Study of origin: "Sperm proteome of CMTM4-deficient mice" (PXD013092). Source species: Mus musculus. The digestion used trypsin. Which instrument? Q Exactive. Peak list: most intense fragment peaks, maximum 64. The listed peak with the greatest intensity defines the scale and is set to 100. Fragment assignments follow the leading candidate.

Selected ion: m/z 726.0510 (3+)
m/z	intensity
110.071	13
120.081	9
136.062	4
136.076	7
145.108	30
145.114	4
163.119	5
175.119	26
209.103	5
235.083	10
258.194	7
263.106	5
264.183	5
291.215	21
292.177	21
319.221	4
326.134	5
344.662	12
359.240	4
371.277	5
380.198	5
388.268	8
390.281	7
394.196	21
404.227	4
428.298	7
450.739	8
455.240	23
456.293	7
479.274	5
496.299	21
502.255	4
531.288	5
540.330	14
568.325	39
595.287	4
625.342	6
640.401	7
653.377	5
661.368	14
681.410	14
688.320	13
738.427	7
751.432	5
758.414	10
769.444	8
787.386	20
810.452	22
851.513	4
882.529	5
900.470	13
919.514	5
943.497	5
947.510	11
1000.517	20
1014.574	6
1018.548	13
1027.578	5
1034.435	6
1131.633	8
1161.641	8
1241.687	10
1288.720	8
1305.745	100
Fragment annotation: 175.12 is y1; 595.29 is y5; 688.32 is b4; 344.66 is b4²⁺; 787.39 is b5; 394.20 is b5²⁺; 900.47 is b6; 450.74 is b6²⁺; 531.29 is y5-CH4SO; 758.41 is y8-CH4SO; 943.50 is y11-CH4SO; 1000.52 is y12-CH4SO; 110.07 is imm H; 136.08 is imm Y; 145.11 is whole tag
Sequence: (itraq4)-NHYEVLVLGGGAGGITM(ox)ATR
Match confidence: very likely
Close rivals: none close
Mods: an iTRAQ 4-plex tag on the N-terminus and oxidation on M17 | Monoisotopic mass: 2175.1228 Da | Precursor error: +3.8 ppm | Source protein: Sulfide:quinone oxidoreductase, mitochondrial (Sqor, Q9R112) | Neutral mass: 2175.131 Da | Residues whose order the peaks leave open: N1-E4, V7-I15, T16-T19